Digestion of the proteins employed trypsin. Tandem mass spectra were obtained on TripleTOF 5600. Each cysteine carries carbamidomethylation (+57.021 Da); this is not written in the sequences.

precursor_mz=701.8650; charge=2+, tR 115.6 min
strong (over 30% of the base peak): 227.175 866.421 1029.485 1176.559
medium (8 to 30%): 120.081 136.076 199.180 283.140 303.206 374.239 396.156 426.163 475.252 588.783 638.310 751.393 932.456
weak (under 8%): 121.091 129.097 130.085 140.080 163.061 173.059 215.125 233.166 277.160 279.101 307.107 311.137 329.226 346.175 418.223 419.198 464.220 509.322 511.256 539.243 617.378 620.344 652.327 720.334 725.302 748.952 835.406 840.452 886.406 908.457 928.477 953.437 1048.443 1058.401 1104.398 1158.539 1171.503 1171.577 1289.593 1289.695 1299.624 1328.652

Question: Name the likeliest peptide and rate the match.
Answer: LLFYDLYGDGVK
How sure: 0.99
Alternative assignments: none found

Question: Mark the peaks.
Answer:
120.08	F immonium
130.09	y1-NH3
136.08	Y immonium
199.18	a2
227.18	b2
303.21	y3
311.14	int(FY)
374.24	b3
418.22	y4
426.16	int(FYD)
475.25	y5
588.78	y10++
638.31	y6
652.33	b5
751.39	y7
866.42	y8
928.48	b7
1029.49	y9
1158.54	y10-H2O
1176.56	y10

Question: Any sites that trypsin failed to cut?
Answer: There are none.

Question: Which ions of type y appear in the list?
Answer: y3, y4, y5, y6, y7, y8, y9 and y10.

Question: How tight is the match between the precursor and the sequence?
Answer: Calculated m/z 701.8663 implies an error of -1.8 ppm.